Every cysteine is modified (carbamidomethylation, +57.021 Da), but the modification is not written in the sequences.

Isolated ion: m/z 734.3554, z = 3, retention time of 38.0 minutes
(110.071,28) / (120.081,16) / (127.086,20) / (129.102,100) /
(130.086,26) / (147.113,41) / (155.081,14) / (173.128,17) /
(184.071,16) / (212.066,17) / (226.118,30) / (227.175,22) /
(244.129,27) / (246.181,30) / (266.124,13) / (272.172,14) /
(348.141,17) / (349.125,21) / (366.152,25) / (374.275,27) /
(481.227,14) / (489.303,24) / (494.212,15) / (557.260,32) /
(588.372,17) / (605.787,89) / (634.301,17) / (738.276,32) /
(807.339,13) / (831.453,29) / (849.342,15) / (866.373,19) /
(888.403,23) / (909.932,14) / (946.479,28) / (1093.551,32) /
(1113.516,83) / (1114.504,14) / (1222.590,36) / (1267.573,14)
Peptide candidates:
1. NNHQEDKIEFDNEVDKVK: near certain, 99%
Mods: none
Calculated monoisotopic mass: 2200.0396 Da
Matched intensity: 63%
Bond coverage: 13 of 17
Protein: Receptor-type tyrosine-protein phosphatase C (PTPRC, P08575)
Protein positions: 1239-1256
Organism: Homo sapiens
Precursor neutral mass: 2200.044 Da
Order not shown by the fragments: N1-H3, E5-D6, N12-E13
Peak assignments: y1-H2O+ 129.102; y1+ 147.113; y10+ 1222.590; y9+ 1093.551; b6+ 738.276; y2+ 246.181; y7+ 831.453; imm(H) 110.071; y8+ 946.479; internal-DK 244.129; y3+ 374.275; y1-NH3+ 130.086; b3+ 366.152; y4+ 489.303; b3-NH3+ 349.125; b7+ 866.373; b3-H2O+ 348.141; y5+ 588.372; b2-NH3+ 212.066; imm(F) 120.081; b7-NH3+ 849.342; b4+ 494.212; y15-NH3++ 909.932; b8-H2O++ 481.227; b13++ 807.339; internal-HQ 266.124

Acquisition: Species: Homo sapiens. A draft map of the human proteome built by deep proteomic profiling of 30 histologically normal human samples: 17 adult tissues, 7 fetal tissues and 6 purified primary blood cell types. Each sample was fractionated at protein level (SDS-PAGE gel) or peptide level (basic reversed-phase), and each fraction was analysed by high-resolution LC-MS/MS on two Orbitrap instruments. Sample details: clinical group: histologically normal; time: adult; material: B cells; extract: basic reversed-phase peptide fractionation; method: basic reversed-phase fractionation, LTQ Orbitrap Elite; fraction: 15. Enzymatic digestion was performed using trypsin. Fragmentation method: HCD.